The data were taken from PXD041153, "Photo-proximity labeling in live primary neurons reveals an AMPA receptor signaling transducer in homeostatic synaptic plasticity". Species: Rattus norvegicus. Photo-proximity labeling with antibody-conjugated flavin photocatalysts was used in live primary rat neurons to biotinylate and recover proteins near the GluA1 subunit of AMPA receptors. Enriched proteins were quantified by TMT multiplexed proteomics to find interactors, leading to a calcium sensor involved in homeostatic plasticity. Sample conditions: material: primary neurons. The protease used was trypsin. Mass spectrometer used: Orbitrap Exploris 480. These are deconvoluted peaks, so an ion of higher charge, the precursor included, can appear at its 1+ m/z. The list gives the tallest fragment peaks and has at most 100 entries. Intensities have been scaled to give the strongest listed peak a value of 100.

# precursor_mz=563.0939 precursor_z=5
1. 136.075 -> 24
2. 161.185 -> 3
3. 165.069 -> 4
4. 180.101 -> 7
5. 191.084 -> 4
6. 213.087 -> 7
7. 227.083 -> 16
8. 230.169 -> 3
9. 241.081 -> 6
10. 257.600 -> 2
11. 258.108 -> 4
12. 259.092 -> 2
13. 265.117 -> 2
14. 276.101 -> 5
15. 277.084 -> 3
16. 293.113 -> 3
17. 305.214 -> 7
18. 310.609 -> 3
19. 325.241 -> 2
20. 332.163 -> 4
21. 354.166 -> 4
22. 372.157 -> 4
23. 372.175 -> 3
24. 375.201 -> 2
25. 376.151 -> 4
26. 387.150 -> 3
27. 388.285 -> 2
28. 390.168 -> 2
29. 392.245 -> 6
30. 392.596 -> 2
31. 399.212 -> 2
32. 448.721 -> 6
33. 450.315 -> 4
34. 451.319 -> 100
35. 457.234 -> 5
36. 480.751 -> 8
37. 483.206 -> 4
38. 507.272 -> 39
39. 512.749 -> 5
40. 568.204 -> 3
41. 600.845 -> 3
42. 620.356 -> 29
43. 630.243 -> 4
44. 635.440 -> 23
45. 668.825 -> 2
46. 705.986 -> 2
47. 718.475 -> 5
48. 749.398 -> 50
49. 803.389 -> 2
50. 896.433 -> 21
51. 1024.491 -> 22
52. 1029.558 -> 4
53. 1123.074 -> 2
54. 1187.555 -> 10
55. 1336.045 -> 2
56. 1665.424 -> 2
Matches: {"[+304.2071]-SDLEM[+15.9949]QYETLQEELM[+15.9949]ALK[+304.2071]": "99%"}
Modified residues: a TMTpro tag on the N-terminus, oxidation on M5, oxidation on M15 and a TMTpro tag on K18 | Elemental formula: C109[13C]14H201N23[15N]4O42S2 | Calculated mass: 2810.4215 Da | Precursor mass error: +4.1 ppm | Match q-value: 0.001 | From protein: Keratin, type I cytoskeletal 9 (KRT9, P35527) | Residues: 272-289 | Species: Homo sapiens | Observed mass: 2810.433 Da
Ion assignments:
| m/z | ion |
|---|---|
| 451.319 | y_1 |
| 635.440 | y_3 |
| 392.245 | b_1 |
| 507.272 | b_2 |
| 620.356 | b_3 |
| 749.398 | b_4 |
| 896.433 | b_5 |
| 1024.491 | b_6 |
| 1187.555 | b_7 |
| 718.475 | y_4-CH4SO |
| 241.081 | internal-EE-H2O |
| 258.108 | internal-QE |
| 259.092 | internal-EE |
| 265.117 | internal-YE-CO |
| 276.101 | internal-M[+15.9949]Q |
| 277.084 | internal-EM[+15.9949] |
| 293.113 | internal-YE |
| 332.163 | internal-LM[+15.9949]A |
| 354.166 | internal-EEL-H2O |
| 372.157 | internal-LEM[+15.9949]-H2O |
| 372.175 | internal-EEL |
| 387.150 | internal-QEE |
| 390.168 | internal-LEM[+15.9949] |
| 568.204 | internal-EM[+15.9949]QY |
| 136.075 | Imm-Y |
| 305.214 | tag ion |